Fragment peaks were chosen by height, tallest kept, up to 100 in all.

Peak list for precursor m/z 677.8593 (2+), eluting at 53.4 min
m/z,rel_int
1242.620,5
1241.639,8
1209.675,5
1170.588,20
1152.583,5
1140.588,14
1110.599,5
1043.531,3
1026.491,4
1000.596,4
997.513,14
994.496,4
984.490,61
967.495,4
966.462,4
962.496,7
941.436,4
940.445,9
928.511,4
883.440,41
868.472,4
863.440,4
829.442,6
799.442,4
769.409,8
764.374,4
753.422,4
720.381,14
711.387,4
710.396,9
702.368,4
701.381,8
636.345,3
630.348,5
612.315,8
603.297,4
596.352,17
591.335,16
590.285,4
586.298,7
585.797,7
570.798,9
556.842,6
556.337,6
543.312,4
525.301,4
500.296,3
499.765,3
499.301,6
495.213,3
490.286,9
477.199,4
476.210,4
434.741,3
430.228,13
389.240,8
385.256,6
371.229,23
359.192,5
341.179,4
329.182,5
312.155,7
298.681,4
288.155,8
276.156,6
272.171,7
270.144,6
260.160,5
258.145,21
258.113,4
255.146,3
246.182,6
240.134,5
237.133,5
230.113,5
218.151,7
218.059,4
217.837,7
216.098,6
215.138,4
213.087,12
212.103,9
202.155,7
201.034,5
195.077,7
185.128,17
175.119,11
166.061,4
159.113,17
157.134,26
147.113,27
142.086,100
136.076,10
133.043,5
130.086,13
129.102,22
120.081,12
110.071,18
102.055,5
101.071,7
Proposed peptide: LAK[+58.0055]TYETTLEK (75%); or another sequence or form (25%)
Observed mass: 1353.704 Da
Peaks accounted for:
| m/z | ion |
|---|---|
| 102.06 | imm E |
| 129.10 | y1-H2O |
| 130.09 | y1-NH3 |
| 136.08 | imm Y |
| 147.11 | y1 |
| 157.13 | a2 |
| 185.13 | b2 |
| 258.15 | y2-H2O |
| 276.16 | y2 |
| 341.18 | int. AK[+58.0055]T-H2O |
| 359.19 | int. AK[+58.0055]T |
| 371.23 | b3 |
| 389.24 | y3 |
| 490.29 | y4 |
| 585.80 | y9(2+) |
| 586.30 | y9(2+)+i |
| 591.34 | y5 |
| 612.32 | y10-H2O(2+) |
| 702.37 | y6-H2O |
| 720.38 | y6 |
| 883.44 | y7 |
| 984.49 | y8 |
| 1152.58 | y9-H2O |
| 1170.59 | y9 |

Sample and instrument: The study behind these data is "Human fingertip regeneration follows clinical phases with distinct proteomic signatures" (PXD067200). organism=Homo sapiens. Wound fluid proteins separated by gel; gel regions excised, reduced, alkylated, in-gel trypsin digested; retention time peptide standards spiked; nano-LC with trap column, 90 min gradient; Q Exactive HF data-dependent acquisition, label-free. Proteins were subjected to digestion with trypsin. Instrument used: Q Exactive HF.